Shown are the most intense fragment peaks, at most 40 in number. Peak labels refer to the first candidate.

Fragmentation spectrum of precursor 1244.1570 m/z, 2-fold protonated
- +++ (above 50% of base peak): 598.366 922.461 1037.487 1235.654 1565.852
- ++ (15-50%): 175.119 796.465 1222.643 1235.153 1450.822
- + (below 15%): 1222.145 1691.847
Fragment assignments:
- 175.119: y1
- 922.461: y8
- 1037.487: y9
- 1691.847: y15
- 796.465: b7
- 1450.822: b13
- 1565.852: b14
- 1235.153: precursor-H2O^2
- 1235.654: precursor-H2O^2 13C
Proposed sequence: LLLQRGDEVIVVDDLSYGTPER
Conf.: toss-up

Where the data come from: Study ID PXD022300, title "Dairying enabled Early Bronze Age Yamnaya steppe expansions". Sample conditions: organism: Homo sapiens; material: dental calculus (ancient). The digest was prepared with trypsin. Mass spectrometer: Q Exactive HF.